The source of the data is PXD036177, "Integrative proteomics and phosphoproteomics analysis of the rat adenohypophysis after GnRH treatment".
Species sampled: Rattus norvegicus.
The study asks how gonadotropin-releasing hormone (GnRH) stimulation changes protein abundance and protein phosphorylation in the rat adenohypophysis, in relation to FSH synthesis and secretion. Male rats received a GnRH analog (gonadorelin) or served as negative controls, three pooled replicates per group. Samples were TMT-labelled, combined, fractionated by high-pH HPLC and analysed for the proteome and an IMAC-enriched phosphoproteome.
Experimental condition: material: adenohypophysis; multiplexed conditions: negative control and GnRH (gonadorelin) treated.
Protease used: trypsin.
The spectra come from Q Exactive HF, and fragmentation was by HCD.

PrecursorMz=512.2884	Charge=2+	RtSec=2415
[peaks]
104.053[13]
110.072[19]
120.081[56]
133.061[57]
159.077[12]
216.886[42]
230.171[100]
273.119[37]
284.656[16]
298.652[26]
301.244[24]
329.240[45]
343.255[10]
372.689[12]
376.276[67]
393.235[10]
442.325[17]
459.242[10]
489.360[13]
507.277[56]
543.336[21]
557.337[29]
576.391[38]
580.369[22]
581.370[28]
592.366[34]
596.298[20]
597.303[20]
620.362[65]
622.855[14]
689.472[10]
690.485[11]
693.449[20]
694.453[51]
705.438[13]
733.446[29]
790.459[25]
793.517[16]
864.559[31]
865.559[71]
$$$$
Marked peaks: {"y1 +N": 133.061, "b1 +(+229.16)-Y": 393.235, "b2 +N": 507.277, "b3 +I": 620.362, "b4 +L": 733.446, "y3-H2O": 273.119, "a3": 592.366, "tag ion": 230.171}
First choice: (+229.16)-YNILGTN
Confidence: firm, 98%
Modified residues: a TMT 6/10/11-plex tag on the N-terminus; Chemical formula: C43[13C]4H75N10[15N]O14; Calculated mass: 1022.5600 Da; Precursor mass error: +2.2 ppm; Matched intensity: 32%; Backbone bonds with an ion: 5 of 6; Order taken from the database: G5-T6